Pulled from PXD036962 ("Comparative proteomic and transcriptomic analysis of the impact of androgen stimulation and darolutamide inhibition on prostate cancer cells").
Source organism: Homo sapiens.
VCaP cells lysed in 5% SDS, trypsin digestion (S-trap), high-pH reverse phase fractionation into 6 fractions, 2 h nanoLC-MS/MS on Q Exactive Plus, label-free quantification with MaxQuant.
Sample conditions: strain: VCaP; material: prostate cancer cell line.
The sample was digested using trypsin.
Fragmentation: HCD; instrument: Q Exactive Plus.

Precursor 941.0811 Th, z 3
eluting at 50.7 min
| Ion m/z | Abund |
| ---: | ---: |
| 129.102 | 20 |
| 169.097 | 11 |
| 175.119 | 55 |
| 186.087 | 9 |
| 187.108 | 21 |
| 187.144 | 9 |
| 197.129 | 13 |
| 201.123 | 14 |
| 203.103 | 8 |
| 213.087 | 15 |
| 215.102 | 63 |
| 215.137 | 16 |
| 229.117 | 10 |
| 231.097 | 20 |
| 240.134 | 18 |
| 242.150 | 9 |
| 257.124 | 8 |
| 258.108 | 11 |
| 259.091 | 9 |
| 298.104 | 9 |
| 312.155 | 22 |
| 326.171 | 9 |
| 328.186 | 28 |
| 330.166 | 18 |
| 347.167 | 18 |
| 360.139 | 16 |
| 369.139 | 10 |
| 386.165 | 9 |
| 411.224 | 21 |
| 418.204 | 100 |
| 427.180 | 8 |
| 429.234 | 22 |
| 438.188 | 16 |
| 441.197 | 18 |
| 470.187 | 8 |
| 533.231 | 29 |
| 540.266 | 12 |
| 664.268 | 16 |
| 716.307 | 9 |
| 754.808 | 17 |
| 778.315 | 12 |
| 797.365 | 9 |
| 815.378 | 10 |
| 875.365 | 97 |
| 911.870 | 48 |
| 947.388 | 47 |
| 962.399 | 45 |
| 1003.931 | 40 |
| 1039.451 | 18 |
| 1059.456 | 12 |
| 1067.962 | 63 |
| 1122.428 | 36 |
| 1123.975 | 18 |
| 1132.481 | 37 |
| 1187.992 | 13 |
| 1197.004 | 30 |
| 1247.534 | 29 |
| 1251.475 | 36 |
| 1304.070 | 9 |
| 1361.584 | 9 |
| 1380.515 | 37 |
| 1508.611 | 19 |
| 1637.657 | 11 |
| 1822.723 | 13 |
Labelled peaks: 175.12 y1 | 186.09 int(GQ) | 187.11 a2 | 187.14 int(LT-CO) | 197.13 int(LT-H2O) | 201.12 int(DL-CO) | 203.10 int(TE-CO) | 213.09 int(TE-H2O) | 215.10 b2 | 215.14 int(LT) | 229.12 int(DL) | 231.10 int(TE) | 242.15 int(GAL) | 257.12 int(AGQ) | 258.11 int(QE) | 259.09 int(EE) | 312.16 int(DLT-H2O) | 328.19 b3 | 330.17 int(DLT) | 347.17 y3 | 360.14 int(TEE) | 386.17 int(AGQE) | 411.22 b4-H2O | 418.20 y4 | 429.23 b4 | 438.19 y8²⁺ | 533.23 y5 | 540.27 b5-H2O | 664.27 y6 | 754.81 y13²⁺ | 778.32 y7 | 797.37 b8-H2O | 815.38 b8 | 875.37 y8 | 911.87 y16²⁺ | 947.39 y17²⁺ | 962.40 y9 | 1003.93 y18²⁺ | 1039.45 y19²⁺ | 1067.96 y20²⁺ | 1122.43 y10 | 1123.98 y21-NH3²⁺ | 1132.48 y21²⁺ | 1187.99 y22-H2O²⁺ | 1197.00 y22²⁺ | 1247.53 y23²⁺ | 1251.48 y11 | 1304.07 y24²⁺ | 1361.58 y25²⁺ | 1380.52 y12 | 1508.61 y13 | 1637.66 y14 | 1822.72 y16
Best match: VDLTEEGALAGQEKEEC(+57.02)SPNMDAGDR (near certain, 99%)
Theoretical neutral mass: 2820.2178 Da
Mass error: +1.3 ppm
Explained intensity: 91%
Source protein: Ras-related protein Rab-20 (RAB20, Q9NX57)
Location: 115-140
Neutral mass: 2820.221 Da
Residues whose order the peaks leave open: G11-Q12, G24-D25